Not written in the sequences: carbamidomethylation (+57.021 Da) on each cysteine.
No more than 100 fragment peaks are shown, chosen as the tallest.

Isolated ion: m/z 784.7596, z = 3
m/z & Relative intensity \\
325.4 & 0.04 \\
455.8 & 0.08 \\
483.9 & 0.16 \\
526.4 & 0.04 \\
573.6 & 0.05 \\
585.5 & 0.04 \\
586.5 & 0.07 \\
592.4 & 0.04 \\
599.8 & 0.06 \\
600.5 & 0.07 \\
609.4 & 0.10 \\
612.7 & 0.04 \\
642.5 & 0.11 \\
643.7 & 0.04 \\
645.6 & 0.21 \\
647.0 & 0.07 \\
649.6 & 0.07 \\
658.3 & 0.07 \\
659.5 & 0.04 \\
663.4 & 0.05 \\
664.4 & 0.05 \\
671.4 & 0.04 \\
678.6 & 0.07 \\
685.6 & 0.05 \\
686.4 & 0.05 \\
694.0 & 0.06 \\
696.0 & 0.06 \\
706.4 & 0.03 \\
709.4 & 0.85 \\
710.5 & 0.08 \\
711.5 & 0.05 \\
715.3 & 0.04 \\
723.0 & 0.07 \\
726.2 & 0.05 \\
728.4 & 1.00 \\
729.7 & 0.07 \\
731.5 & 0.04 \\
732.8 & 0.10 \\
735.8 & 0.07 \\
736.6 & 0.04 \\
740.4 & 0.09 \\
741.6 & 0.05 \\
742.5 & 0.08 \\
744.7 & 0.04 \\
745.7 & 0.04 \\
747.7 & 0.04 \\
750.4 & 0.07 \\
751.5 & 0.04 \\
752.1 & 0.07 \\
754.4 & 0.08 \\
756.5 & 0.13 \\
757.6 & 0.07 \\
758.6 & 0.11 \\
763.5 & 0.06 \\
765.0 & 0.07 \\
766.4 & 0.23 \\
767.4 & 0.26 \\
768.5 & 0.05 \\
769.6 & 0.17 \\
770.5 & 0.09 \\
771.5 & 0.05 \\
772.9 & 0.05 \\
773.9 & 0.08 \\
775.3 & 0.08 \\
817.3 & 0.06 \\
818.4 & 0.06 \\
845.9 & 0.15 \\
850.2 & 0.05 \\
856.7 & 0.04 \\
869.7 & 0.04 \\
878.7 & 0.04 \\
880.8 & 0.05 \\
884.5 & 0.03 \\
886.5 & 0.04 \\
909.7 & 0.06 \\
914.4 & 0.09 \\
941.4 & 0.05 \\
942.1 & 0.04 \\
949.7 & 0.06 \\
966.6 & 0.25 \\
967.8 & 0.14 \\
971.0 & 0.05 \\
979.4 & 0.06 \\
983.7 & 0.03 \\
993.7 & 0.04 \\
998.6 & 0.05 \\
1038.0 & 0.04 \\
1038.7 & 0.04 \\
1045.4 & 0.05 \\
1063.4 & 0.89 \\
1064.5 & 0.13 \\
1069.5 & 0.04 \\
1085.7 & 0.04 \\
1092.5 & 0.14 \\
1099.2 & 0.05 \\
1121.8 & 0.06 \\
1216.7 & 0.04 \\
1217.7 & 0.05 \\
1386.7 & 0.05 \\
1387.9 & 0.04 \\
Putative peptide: unidentified

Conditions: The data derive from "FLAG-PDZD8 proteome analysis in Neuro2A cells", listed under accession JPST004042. The sample was sourced from Mus musculus. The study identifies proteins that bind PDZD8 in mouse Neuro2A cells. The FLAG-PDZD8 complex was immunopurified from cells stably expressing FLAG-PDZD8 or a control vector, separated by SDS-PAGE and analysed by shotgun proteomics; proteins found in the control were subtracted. Sample conditions: strain: Neuro2A; material: cells; extract: anti-FLAG immunoprecipitate, SDS-PAGE separated. Proteolysis: trypsin. The instrument was LTQ Orbitrap. Fragments were measured at unit resolution, so match them within 0.5 m/z.